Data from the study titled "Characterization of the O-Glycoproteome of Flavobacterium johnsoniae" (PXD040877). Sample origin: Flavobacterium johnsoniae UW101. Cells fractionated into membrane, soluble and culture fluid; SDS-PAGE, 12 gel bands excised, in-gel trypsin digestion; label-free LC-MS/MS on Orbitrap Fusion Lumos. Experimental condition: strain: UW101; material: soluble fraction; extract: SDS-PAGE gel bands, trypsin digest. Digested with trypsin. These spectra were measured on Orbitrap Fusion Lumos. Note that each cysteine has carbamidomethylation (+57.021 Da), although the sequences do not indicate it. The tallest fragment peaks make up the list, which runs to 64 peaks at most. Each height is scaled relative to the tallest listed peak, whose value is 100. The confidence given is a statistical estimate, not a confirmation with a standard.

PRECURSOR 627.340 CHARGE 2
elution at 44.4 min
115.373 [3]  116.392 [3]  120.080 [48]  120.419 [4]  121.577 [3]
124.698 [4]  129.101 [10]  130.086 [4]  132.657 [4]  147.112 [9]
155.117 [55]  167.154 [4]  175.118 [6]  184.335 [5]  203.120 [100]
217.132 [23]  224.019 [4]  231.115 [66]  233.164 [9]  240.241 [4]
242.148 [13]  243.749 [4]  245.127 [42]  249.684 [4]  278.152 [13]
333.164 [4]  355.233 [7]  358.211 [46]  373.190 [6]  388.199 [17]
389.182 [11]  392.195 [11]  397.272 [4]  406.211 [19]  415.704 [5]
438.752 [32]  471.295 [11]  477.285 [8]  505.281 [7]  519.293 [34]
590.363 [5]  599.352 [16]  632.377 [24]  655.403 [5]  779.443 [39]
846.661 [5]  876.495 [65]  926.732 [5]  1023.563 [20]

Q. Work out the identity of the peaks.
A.
Imm-F 120.08
y1-18 129.10
y1-17 130.09
y1 147.11
a2 203.12
internal FP-28 217.13
b2 231.12
internal IQ 242.15
internal FP 245.13
y2 278.15
internal IIQ 355.23
internal PFI 358.21
internal IQM 373.19
y3-18 388.20
y3-17 389.18
internal FPF 392.20
y3 406.21
y7(2+) 438.75
internal PFII 471.30
internal FPFI 505.28
y4 519.29
internal PFIIQ 599.35
y5 632.38
y6 779.44
y7 876.50
y8 1023.56

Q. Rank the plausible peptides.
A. VMFPFIIQMK, probability 99%